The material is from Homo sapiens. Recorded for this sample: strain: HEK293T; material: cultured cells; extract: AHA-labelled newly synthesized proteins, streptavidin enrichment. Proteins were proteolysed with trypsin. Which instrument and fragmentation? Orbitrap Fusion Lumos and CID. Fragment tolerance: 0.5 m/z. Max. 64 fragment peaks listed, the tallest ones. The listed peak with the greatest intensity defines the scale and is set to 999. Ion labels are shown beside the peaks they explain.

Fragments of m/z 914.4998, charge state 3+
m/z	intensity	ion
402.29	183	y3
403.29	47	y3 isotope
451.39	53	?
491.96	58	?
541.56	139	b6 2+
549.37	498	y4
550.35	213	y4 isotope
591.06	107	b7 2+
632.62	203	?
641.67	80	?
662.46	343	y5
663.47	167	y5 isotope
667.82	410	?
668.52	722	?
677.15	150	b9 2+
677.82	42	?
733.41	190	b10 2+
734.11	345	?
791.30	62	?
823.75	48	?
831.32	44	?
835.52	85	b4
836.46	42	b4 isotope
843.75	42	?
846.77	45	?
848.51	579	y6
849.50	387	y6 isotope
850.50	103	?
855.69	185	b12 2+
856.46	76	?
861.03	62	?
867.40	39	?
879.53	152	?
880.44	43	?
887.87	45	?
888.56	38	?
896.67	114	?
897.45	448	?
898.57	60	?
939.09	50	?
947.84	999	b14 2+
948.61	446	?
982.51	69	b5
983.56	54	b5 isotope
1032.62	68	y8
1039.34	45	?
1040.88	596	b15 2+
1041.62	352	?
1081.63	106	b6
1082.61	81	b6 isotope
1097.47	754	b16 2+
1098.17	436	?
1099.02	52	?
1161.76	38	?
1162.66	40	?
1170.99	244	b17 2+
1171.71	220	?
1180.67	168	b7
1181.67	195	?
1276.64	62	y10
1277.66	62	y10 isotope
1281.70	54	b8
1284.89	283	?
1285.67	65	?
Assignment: (tmtpro)-NVMWFVVTALDEIAWLFNLR, 0.99
Molecular formula: C125[13C]7H198N28[15N]2O31S
Precursor mass error: +1.5 ppm
Share of listed intensity explained: 54%